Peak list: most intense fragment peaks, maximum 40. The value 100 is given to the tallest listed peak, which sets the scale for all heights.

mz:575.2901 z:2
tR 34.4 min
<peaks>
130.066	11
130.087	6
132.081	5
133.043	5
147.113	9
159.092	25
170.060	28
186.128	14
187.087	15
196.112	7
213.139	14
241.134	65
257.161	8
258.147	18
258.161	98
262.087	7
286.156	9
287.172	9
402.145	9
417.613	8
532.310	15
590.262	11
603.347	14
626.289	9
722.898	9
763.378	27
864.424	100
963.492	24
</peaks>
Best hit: WVTC(cam)ASAVQK
Assignment confidence: 99%
Elemental formula: C50H80N14O15S; Monoisotopic mass: 1148.5648 Da; Intensity explained: 63%; Bonds covered: 6 of 9; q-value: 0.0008; Order taken from the database: S6-Q9
Fragment annotation:
* 864.424 = y8
* 258.161 = a2
* 763.378 = y7
* 159.092 = imm W
* 963.492 = y9
* 258.147 = y2-NH3
* 532.310 = y5
* 603.347 = y6
* 286.156 = b2
* 147.113 = y1
* 257.161 = y2-H2O
* 262.087 = internal TC(cam)
* 130.087 = y1-NH3
* 133.043 = imm C(cam)

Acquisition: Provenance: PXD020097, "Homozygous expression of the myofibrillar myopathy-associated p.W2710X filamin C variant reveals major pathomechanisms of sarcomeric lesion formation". This one is from Mus musculus. Sample details: material: soleus muscle fiber sarcoplasm, laser-microdissected; extract: tryptic digest. Protease: trypsin. The mass spectrometer was Q Exactive.